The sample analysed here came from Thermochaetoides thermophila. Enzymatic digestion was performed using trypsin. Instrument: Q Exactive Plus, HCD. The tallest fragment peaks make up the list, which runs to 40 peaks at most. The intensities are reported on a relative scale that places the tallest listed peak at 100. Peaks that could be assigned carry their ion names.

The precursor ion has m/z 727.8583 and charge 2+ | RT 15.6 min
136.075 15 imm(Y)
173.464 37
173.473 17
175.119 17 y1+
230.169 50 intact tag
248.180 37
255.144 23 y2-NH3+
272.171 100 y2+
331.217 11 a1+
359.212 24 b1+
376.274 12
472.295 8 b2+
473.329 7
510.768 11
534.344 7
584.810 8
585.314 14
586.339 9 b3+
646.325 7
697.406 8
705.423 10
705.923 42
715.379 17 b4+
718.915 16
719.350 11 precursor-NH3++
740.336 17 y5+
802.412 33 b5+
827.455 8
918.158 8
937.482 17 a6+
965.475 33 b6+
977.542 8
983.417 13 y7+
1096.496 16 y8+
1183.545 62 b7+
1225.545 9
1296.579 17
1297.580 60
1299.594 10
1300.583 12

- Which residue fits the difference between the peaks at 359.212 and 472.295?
  The distance between the peaks is 113.083, which fits the residue mass of leucine or isoleucine (L/I), 113.084.

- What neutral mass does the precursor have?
  1453.702 Da, from (m/z − 1.00728) × 2.

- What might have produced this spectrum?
  [TMT6plex]-ELNESYW[Dioxidation]PR - 90%